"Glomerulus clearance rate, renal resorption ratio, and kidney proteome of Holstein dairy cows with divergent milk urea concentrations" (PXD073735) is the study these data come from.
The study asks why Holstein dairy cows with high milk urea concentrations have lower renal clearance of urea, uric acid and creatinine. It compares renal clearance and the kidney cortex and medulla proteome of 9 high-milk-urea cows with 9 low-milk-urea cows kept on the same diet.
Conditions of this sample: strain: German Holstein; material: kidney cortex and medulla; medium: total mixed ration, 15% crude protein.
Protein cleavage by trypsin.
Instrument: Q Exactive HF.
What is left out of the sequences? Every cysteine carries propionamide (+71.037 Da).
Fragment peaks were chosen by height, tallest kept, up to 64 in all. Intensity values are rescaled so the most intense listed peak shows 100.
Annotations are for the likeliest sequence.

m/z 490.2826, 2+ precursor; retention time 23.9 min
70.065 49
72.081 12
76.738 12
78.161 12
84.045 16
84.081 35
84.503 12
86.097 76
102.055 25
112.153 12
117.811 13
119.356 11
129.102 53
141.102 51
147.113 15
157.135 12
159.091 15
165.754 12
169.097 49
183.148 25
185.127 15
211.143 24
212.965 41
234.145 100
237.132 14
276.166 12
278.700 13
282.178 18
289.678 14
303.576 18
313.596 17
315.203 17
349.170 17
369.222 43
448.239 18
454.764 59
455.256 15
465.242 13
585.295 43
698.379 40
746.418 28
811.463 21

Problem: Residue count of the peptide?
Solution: 9 residues in total.

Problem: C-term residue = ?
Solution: K (lysine).

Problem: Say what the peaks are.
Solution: y1 at 147.11, y2 at 234.15, y3 at 349.17, y4 at 448.24, y5 at 585.30, y6 at 698.38, y7 at 811.46, y8^2 at 454.76, b2 at 169.10, b3 at 282.18, b7 at 746.42, y1-18 at 129.10, a2 at 141.10, internal PI-28 at 183.15, internal PI at 211.14, internal HV at 237.13, internal LHVD at 465.24, Imm-P at 70.07, Imm-V at 72.08, Imm-K-17 at 84.08, Imm-L/I at 86.10

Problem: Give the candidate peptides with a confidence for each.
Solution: APILHVDSK, 99%